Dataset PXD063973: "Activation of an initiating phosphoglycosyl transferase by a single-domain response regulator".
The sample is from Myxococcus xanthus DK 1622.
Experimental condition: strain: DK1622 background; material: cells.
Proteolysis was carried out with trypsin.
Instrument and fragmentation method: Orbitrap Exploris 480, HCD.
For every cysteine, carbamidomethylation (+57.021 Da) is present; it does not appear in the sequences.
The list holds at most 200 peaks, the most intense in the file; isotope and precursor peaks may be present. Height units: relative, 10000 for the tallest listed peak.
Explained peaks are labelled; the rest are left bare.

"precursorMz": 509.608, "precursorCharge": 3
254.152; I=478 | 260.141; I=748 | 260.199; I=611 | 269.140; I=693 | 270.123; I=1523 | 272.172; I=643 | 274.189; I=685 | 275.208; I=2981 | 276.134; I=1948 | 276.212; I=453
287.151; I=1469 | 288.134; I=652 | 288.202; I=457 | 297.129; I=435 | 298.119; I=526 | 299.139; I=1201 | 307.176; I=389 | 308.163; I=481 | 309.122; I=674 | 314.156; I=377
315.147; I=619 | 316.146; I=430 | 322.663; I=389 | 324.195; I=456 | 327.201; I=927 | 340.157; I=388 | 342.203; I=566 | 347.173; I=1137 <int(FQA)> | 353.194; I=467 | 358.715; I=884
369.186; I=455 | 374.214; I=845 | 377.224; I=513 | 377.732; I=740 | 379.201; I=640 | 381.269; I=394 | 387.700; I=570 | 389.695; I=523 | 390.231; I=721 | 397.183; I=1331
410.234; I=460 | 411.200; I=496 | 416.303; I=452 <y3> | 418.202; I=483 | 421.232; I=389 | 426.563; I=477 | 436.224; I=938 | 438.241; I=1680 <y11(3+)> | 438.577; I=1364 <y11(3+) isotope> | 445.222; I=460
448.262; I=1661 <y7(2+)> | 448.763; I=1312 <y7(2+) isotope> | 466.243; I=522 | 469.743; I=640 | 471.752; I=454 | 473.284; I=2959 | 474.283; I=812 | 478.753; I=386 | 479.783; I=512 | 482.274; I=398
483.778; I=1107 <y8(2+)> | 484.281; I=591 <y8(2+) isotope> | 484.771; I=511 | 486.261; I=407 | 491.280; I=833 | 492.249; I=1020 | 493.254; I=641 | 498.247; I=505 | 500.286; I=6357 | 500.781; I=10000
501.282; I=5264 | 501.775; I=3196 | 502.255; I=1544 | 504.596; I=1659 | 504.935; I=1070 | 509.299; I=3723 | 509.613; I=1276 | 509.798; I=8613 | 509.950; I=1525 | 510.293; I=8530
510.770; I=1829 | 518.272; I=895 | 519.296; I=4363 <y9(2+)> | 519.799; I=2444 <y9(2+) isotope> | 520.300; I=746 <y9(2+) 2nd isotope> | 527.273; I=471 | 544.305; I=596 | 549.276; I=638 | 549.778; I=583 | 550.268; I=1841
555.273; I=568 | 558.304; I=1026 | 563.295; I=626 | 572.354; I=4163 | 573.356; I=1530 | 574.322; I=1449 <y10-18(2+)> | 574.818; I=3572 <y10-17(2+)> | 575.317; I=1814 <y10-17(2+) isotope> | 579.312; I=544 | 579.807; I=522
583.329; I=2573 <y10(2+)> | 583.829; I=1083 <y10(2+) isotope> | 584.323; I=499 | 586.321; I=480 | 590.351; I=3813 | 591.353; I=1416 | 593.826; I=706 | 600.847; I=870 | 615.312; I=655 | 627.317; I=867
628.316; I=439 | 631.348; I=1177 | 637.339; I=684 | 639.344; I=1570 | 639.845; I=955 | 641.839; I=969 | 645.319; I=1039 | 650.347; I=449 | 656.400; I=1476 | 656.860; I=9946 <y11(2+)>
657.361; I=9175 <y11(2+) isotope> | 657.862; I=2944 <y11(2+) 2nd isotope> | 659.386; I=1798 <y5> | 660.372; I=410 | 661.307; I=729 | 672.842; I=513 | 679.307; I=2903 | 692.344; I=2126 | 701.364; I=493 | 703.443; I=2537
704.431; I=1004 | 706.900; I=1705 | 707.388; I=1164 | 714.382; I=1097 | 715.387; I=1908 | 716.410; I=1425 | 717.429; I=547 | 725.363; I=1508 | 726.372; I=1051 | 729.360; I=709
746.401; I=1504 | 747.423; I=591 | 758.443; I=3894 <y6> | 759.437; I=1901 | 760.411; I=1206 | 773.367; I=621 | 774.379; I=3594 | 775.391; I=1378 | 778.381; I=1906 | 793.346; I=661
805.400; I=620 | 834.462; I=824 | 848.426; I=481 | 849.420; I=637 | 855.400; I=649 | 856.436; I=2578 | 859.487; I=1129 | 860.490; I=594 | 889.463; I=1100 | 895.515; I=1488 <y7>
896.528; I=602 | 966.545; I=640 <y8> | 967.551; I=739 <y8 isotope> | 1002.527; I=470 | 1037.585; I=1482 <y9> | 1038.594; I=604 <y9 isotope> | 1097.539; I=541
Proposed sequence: DVFQAAHVNELKR, near certain
PTMs: none
Theoretical neutral mass: 1525.8001 Da
Cleavages seen: 8 of 12
Taxon: Myxococcus xanthus
Measured neutral mass: 1525.802 Da
Order taken from the database: D1-V2, N9-E10, L11-R13